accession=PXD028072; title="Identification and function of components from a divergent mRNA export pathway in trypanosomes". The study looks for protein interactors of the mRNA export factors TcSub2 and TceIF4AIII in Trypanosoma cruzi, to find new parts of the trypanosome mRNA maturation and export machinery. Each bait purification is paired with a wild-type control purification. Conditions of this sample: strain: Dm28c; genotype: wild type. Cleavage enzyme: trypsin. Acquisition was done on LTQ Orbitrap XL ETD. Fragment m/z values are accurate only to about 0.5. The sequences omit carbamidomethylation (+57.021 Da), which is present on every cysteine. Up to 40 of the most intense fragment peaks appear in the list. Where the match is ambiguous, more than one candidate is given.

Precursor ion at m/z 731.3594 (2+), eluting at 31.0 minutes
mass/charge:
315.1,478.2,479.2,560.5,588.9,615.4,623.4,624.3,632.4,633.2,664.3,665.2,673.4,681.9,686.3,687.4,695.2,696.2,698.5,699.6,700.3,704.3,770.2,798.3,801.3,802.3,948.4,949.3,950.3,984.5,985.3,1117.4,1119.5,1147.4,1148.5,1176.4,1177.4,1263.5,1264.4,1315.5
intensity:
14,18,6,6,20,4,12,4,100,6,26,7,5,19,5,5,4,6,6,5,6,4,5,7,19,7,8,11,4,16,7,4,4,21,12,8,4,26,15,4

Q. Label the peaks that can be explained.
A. {"315.1": "y3", "478.2": "y4", "479.2": "y4 isotope", "588.9": "y11++", "623.4": "y12-H2O++", "632.4": "y12++", "664.3": "y6", "665.2": "y6 isotope", "681.9": "y13++", "798.3": "b8", "801.3": "y7", "802.3": "y7 isotope", "948.4": "y8", "984.5": "b10", "985.3": "b10 isotope", "1147.4": "b11", "1148.5": "b11 isotope", "1176.4": "y11", "1177.4": "y11 isotope", "1263.5": "y12", "1264.4": "y12 isotope", "1315.5": "b13"}

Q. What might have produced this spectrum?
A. VVSGGNFHGEYPAK
Probability: 99%